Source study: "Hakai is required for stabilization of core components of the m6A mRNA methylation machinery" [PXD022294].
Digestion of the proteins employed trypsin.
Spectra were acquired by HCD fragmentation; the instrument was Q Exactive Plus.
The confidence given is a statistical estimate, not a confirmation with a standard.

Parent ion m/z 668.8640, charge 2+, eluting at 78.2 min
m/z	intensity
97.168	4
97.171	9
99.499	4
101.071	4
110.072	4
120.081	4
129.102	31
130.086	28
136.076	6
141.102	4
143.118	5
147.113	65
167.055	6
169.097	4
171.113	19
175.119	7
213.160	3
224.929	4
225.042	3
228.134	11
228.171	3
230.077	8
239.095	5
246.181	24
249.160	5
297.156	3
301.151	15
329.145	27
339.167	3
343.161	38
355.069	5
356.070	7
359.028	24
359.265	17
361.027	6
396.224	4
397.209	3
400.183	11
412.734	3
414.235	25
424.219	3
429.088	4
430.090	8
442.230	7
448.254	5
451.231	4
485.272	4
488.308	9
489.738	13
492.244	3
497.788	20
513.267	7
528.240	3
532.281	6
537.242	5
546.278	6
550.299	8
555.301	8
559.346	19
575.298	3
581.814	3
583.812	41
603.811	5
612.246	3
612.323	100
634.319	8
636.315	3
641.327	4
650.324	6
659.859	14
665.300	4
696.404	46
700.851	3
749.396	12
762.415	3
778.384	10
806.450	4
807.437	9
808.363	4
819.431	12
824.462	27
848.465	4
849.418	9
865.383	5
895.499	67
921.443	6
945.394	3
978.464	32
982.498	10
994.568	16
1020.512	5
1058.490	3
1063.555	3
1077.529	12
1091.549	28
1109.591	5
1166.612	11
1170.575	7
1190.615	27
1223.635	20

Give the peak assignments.
mz,ion
101.071,imm(Q)
110.072,imm(H)
129.102,y1-H2O
130.086,y1-NH3
143.118,a2
147.113,y1
171.113,b2
213.160,int(LV)
228.134,b3
228.171,y2-H2O
230.077,int(GGD)
246.181,y2
329.145,int(GGDV)
343.161,b4
359.265,y3
412.734,y7(2+)
414.235,a5
424.219,b5-H2O
442.230,b5
448.254,y8(2+)
451.231,int(HAEL)
485.272,a6
488.308,y4
489.738,b10(2+)
497.788,y9(2+)
513.267,b6
546.278,b11(2+)
555.301,y10(2+)
559.346,y5
575.298,y11-NH3(2+)
583.812,y11(2+)
603.811,y12-NH3(2+)
612.323,y12(2+)
641.327,b7
659.859,precursor-H2O(2+)
696.404,y6
778.384,b8
806.450,y7-H2O
807.437,y7-NH3
824.462,y7
849.418,b9
895.499,y8
978.464,b10
994.568,y9
1063.555,a11
1091.549,b11
1109.591,y10
1166.612,y11
1190.615,b12
1223.635,y12

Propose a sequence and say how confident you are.
IGGDVAQHAELVK
Chance of being right: 99%
Competing matches: none close
Likely also present: APSTYGGGLSVSSR [z=2] - b2 169.097, y1 175.119, y8 762.415, y9 819.431, y10 982.498, b12 1077.529, y12 1170.575